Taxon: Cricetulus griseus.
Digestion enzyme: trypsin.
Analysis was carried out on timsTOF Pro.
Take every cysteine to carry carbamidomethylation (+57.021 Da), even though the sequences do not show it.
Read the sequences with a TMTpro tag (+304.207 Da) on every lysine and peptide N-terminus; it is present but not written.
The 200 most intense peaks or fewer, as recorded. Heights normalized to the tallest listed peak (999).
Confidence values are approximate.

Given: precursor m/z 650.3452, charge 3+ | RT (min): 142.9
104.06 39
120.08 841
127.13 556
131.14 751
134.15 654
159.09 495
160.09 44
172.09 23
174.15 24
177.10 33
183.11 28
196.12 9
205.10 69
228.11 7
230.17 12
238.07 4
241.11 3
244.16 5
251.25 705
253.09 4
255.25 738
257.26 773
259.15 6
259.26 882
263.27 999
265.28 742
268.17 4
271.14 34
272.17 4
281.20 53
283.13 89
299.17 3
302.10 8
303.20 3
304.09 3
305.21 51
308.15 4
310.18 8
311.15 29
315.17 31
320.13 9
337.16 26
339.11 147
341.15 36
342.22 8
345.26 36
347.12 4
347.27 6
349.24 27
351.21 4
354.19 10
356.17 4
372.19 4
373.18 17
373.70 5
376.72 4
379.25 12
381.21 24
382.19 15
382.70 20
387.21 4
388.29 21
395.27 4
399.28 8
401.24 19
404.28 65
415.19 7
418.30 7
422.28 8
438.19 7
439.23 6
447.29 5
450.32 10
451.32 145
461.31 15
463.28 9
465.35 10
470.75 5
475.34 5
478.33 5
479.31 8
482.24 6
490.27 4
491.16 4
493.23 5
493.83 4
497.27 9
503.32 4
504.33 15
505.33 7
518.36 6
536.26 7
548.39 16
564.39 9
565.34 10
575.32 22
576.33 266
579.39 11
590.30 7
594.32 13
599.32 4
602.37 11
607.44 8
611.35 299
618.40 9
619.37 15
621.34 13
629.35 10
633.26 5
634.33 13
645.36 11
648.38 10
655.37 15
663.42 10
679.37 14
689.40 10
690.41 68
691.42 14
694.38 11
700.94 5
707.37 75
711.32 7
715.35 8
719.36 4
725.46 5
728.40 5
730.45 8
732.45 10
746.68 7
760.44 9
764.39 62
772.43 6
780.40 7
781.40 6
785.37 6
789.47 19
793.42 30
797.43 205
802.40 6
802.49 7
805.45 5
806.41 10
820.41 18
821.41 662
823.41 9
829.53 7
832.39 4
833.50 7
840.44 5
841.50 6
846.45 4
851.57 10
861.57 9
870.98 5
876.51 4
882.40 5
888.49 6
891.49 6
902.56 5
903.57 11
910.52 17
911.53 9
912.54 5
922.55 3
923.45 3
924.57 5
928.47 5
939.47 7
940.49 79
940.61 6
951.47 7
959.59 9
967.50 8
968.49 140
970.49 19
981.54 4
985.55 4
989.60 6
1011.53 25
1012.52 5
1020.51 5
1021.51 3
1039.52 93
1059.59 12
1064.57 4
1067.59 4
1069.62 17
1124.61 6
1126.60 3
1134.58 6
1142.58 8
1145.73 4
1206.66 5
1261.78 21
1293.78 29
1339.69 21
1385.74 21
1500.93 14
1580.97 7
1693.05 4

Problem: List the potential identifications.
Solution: VGDMGGFAIWCK
Probability: 99%
Alternative assignments: n/a

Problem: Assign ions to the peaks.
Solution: y1 (451.32), y2 (611.35), y3 (797.43), y4 (910.52), y5 (981.54), b1 (404.28), b2 (461.31), b3 (576.33), b4 (707.37), b5 (764.39), b6 (821.41), b7 (968.49), b8 (1039.52), y2-17 (594.32), y3-17 (780.40), b9-18 (1134.58), a4 (679.37), a6 (793.42), a7 (940.49), a8 (1011.53), F immonium (120.08), W immonium (159.09), intact tag (305.21), reporter (127.13), reporter (131.14), reporter (134.15), y3-17 M+1 (781.40)
Probably co-isolated: LGGSAVISLEGKPL, 3+, precursor 650.40. Ions: b4 (619.37), b5 (690.41), b6 (789.47), b7 (902.56), b8 (989.60)